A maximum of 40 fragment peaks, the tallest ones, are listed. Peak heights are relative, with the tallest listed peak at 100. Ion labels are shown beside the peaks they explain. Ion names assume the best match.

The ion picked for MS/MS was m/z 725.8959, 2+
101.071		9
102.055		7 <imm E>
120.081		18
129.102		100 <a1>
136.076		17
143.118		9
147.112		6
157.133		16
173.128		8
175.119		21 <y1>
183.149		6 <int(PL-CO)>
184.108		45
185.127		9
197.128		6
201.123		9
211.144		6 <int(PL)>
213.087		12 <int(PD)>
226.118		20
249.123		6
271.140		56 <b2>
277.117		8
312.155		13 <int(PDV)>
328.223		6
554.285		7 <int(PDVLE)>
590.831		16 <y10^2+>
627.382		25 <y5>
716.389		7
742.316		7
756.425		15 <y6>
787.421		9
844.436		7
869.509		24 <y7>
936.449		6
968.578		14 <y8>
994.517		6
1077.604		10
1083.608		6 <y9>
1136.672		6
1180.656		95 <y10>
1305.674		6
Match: [Carbamidomethyl]-VNPDVLEPLLER, 0.65

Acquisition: Sample details: organism: Synechococcus; treatment: uninfected. Protein digestion was performed with trypsin. MS2 spectra: HCD, acquired on Q Exactive.